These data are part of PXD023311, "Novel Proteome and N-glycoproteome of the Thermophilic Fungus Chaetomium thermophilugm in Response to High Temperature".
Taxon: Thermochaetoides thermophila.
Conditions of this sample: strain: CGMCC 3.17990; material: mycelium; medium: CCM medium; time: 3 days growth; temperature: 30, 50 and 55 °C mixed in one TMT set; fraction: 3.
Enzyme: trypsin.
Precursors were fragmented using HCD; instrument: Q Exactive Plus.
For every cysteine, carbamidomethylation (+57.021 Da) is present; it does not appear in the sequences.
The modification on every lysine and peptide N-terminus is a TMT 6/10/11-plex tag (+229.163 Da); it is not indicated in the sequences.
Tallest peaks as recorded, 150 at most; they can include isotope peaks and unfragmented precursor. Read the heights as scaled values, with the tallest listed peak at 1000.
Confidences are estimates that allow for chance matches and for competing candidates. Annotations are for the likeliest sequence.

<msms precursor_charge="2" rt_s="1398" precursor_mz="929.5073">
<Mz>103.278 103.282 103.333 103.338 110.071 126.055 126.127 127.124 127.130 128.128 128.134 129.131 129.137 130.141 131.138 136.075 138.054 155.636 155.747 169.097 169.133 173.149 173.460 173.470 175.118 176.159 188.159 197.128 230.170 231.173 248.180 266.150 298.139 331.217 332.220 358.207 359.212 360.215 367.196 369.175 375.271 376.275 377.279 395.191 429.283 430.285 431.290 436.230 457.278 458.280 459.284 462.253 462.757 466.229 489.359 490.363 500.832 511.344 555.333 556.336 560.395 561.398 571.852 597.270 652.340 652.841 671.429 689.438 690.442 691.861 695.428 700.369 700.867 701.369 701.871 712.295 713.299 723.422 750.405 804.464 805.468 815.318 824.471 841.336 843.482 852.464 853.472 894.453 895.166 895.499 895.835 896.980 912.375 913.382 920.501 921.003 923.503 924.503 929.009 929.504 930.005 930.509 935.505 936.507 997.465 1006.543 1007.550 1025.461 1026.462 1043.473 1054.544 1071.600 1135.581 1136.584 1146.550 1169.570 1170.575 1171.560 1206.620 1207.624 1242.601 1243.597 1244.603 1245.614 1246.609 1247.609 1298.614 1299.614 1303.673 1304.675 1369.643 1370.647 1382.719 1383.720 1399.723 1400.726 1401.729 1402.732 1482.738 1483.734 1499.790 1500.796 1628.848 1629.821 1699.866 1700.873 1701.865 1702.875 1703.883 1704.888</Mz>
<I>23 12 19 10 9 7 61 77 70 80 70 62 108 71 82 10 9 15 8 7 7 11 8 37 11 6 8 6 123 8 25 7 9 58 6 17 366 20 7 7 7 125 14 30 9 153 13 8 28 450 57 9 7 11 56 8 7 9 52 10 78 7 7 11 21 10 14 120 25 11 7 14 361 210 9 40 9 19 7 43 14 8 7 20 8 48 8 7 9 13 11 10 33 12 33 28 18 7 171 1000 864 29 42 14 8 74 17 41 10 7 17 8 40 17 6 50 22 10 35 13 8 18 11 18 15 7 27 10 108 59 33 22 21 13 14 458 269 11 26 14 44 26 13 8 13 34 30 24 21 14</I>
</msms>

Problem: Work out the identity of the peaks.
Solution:
376.28  y1
489.36  y2
560.40  y3
689.44  y4
804.46  y5
935.51  y6
1006.54  y7
1135.58  y8
1206.62  y9
1303.67  y10
652.34  y10++
1400.73  y11
700.87  y11++
1499.79  y12
750.41  y12++
359.21  b1
458.28  b2
555.33  b3
723.42  b5
852.46  b6
923.50  b7
1054.54  b8
1169.57  b9
1298.61  b10
1369.64  b11
1482.74  b12
671.43  y4-H2O
1382.72  y11-H2O
691.86  y11-H2O++
331.22  a1
430.29  a2
695.43  a5
824.47  a6
920.50  parent-H2O++
929.50  parent++
169.10  int PA
169.13  int VP-CO
197.13  int VP
266.15  int PPA
298.14  int PAE
369.18  int PAEA
395.19  int PPAE
466.23  int PPAEA
597.27  int PPAEAM
230.17  cleaved tag
126.13  reporter
127.12  reporter
127.13  reporter
128.13  reporter
128.13  reporter
129.13  reporter
129.14  reporter
130.14  reporter
131.14  reporter
231.17  cleaved tag iso1
332.22  a1 iso1
360.22  b1 iso1
377.28  y1 iso1
431.29  a2 iso1
459.28  b2 iso1
490.36  y2 iso1
556.34  b3 iso1
561.40  y3 iso1
652.84  y10++ iso1
690.44  y4 iso1
701.37  y11++ iso1
701.87  y11++ iso2
805.47  y5 iso1
853.47  b6 iso1
921.00  parent-H2O++ iso1
924.50  b7 iso1
930.01  parent++ iso1
930.51  parent++ iso2
936.51  y6 iso1
1007.55  y7 iso1
1136.58  y8 iso1
1170.58  b9 iso1
1207.62  y9 iso1
1299.61  b10 iso1
1304.68  y10 iso1
1370.65  b11 iso1
1383.72  y11-H2O iso1
1401.73  y11 iso1
1402.73  y11 iso2
1483.73  b12 iso1
1500.80  y12 iso1

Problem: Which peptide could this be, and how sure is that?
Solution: EVPPAEAMDEAIK (very strong)

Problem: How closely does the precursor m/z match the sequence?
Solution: +2.2 ppm, based on a calculated m/z of 929.5052.

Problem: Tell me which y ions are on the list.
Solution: y1, y2, y3, y4, y5, y6, y7, y8, y9, y10, y11 and y12.